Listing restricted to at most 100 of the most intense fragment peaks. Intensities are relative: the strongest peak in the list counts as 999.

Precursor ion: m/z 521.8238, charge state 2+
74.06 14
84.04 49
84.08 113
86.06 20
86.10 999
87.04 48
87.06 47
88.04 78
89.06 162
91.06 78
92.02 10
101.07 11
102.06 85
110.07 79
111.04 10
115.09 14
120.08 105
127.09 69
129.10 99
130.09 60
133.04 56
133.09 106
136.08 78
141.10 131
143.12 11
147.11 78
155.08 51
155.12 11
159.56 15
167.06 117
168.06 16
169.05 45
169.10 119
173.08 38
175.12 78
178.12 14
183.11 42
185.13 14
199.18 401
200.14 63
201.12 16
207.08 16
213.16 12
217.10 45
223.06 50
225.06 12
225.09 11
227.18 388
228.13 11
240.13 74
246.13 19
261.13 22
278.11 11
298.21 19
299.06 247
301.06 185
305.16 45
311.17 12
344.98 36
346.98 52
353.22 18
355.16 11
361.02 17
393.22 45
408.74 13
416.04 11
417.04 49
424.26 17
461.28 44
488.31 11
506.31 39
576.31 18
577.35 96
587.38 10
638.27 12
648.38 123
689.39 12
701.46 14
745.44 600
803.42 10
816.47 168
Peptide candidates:
#1 LLAPAALAFR, 99%
Modifications: none; Chemical formula: C50H83N13O11; Theoretical neutral mass: 1041.6335 Da; Matched intensity: 56%; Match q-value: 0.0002; Neutral mass: 1041.633 Da; Residues whose order the peaks leave open: A8-F9
What each peak is: [(86.10, "imm L/I"), (120.08, "imm F"), (141.10, "internal AP-CO"), (169.10, "internal AP"), (175.12, "y1"), (185.13, "internal LA"), (199.18, "a2"), (227.18, "b2"), (240.13, "internal APA"), (298.21, "b3"), (305.16, "y2-NH3"), (311.17, "internal APAA"), (353.22, "internal LAPA"), (393.22, "y3"), (408.74, "y8 2+"), (424.26, "internal PAALA"), (506.31, "y4"), (577.35, "y5"), (648.38, "y6"), (745.44, "y7"), (816.47, "y8")]

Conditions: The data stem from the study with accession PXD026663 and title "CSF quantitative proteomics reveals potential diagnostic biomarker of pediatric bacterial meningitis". The analysed material came from Homo sapiens. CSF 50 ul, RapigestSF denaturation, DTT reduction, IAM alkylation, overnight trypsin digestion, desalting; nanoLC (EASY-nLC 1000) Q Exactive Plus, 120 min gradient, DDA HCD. The sample: material: cerebrospinal fluid. Proteins were subjected to digestion with trypsin. The software merged each recognised isotope cluster into one peak at charge 1.